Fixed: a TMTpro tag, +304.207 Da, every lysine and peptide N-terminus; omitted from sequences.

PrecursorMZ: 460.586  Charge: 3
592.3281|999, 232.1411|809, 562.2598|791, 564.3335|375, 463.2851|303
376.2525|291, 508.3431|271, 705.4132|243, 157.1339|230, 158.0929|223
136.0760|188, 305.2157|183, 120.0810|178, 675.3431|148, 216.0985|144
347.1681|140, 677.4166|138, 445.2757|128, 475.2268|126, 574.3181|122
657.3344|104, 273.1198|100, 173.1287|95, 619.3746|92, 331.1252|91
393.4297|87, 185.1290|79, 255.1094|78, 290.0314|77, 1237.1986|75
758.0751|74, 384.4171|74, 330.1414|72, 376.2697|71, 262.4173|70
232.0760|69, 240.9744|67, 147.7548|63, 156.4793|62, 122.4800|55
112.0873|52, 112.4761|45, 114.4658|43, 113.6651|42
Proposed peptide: ASELLSQDGR
Posterior probability: 0.99
Molecular formula: C51[13C]7H99N15[15N]2O21; Explained intensity: 72%; Bond coverage: 8 of 9; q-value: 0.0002; Source protein: Serine/threonine-protein phosphatase 2A 56 kDa regulatory subunit gamma isoform (Ppp2r5c, Q60996); Protein's organism: Mus musculus
Fragment ions: y2+ (232.1411); y3+ (347.1681); y4+ (475.2268); y5+ (562.2598); y6+ (675.3431); b1+ (376.2525); b2+ (463.2851); b3+ (592.3281); b4+ (705.4132); y1-NH3+ (158.0929); y3-NH3+ (330.1414); y5-NH3++ (273.1198); y6-H2O+ (657.3344); b2-H2O+ (445.2757); b3-H2O+ (574.3181); a3+ (564.3335); a4+ (677.4166); SQ internal (216.0985); SQD internal (331.1252); imm. R-NH3 (112.0873); intact tag (305.2157)

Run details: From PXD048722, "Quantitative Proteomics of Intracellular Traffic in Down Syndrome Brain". The sample was prepared from Mus musculus. Experimental condition: strain: Ts65Dn x B6C3F1 offspring; material: cerebral cortex synaptic fraction; extract: Triton-insoluble synaptic fraction. Peptides were produced with trypsin as the protease. Which instrument? Orbitrap Fusion.